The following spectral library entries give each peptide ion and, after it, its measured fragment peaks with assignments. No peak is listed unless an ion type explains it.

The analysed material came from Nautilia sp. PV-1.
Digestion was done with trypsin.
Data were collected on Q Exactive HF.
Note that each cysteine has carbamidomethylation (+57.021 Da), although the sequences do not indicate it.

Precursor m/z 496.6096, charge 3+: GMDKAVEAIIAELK
129.1021 46 <y1-H2O> / 147.1125 17 <y1> / 260.1964 46 <y2> / 314.1705 21 <internal-EAI> / 460.2763 71 <y4> / 503.2260 17 <b5> / 573.3582 100 <y5> / 731.3397 14 <b7>
802.3754 16 <b8> / 915.4478 13 <b9>
Match confidence: confident

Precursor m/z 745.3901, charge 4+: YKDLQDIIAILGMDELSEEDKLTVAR
136.0758 24 <imm(Y)> / 185.1286 9 <internal-IA> / 245.0770 6 <internal-DE> / 358.1595 6 <internal-DEL> / 413.2383 6 <internal-DIIA> / 446.2700 6 <y4> / 522.2714 7 <b9-NH3++> / 530.7886 10 <b9++>
559.3564 9 <y5> / 574.3002 7 <y10++> / 687.4477 10 <y6> / 695.3630 10 <y12++> / 752.8801 34 <y13++> / 763.3659 17 <b6> / 802.4799 6 <y7> / 818.3972 20 <y14++>
846.9066 100 <y15++> / 876.4418 21 <b7> / 903.4438 50 <y16++> / 959.9883 8 <b17++> / 989.5254 9 <b8> / 995.5100 20 <y18++> / 1060.5715 49 <b9> / 1147.5936 47 <y10>
1173.6516 22 <b10> / 1260.6726 8 <y11>
Match confidence: confident

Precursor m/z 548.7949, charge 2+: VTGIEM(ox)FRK
129.1021 39 <y1-H2O> / 130.0863 21 <y1-NH3> / 143.1176 28 <internal-GI-CO> / 147.1125 31 <y1> / 159.0765 8 <internal-TG> / 171.1126 8 <internal-GI> / 173.1282 86 <a2> / 183.1127 14 <b2-H2O>
201.1228 58 <b2> / 240.1337 58 <b3-H2O> / 258.1445 27 <b3> / 303.2137 7 <y2> / 363.6828 10 <y5++> / 388.2255 7 <y6-CH4SO++> / 416.7362 25 <y7-CH4SO++> / 420.2245 10 <y6++>
448.7335 51 <y7++> / 450.2802 13 <y3> / 467.2600 43 <y8-CH4SO++> / 490.2527 9 <y8-H2O++> / 499.2588 81 <y8++> / 516.7947 21 <prec-CH4SO++> / 533.3174 20 <y4-CH4SO> / 597.3168 32 <y4>
662.3604 64 <y5-CH4SO> / 708.3497 9 <y5-H2O> / 726.3578 80 <y5> / 775.4429 10 <y6-CH4SO> / 832.4649 100 <y7-CH4SO> / 839.4415 12 <y6> / 933.5151 40 <y8-CH4SO> / 997.5117 32 <y8>
Match confidence: confident

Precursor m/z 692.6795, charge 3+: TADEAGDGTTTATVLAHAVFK
110.0715 11 <imm(H)> / 120.0809 13 <imm(F)> / 129.1022 21 <y1-H2O> / 145.0970 100 <a2> / 147.1123 18 <y1> / 155.0815 10 <b2-H2O> / 173.0918 54 <b2> / 173.1281 19 <internal-TV-CO>
187.0711 10 <internal-AD> / 201.1229 5 <internal-TV> / 217.0820 28 <internal-DE-CO> / 244.0923 16 <internal-AGD> / 245.0764 44 <internal-DE> / 280.1403 5 <internal-AHA> / 288.1182 29 <b3> / 294.1804 27 <y2>
316.1133 22 <internal-ADE> / 393.2473 10 <y3> / 399.1491 5 <b4-H2O> / 417.1590 5 <b4> / 464.2858 20 <y4> / 601.3434 28 <y5> / 629.8599 5 <y12++> / 672.3821 29 <y6>
708.8957 10 <y14++> / 785.4647 43 <y7> / 794.9203 11 <y16++> / 795.4203 15 <y16++ isotope> / 830.4367 10 <y17++> / 830.9351 11 <y17++ isotope> / 884.5311 17 <y8> / 952.4717 5 <y19++>
985.5815 42 <y9> / 1056.6195 35 <y10> / 1157.6624 25 <y11> / 1258.7142 23 <y12>
Match confidence: confident

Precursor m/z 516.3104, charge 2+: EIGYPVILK
102.0553 5 <a1> / 129.1023 14 <y1-H2O> / 130.0863 4 <y1-NH3> / 136.0757 100 <imm(Y)> / 147.1127 15 <y1> / 169.1335 14 <internal-PV-CO> / 197.1284 64 <internal-PV> / 199.1805 2 <internal-IL-CO>
215.1389 70 <a2> / 225.1232 16 <b2-H2O> / 227.1749 2 <internal-IL> / 242.1855 2 <y2-H2O> / 243.1339 6 <b2> / 260.1968 17 <y2> / 282.1446 4 <b3-H2O> / 285.2044 12 <y5++>
310.2122 42 <internal-PVI> / 318.1441 5 <internal-GYP> / 373.2806 22 <y3> / 417.2125 14 <internal-GYPV> / 423.2965 11 <internal-PVIL> / 445.2082 1 <b4-H2O> / 472.3489 5 <y4> / 569.4013 92 <y5>
732.4644 5 <y6> / 789.4860 38 <y7>
Match confidence: confident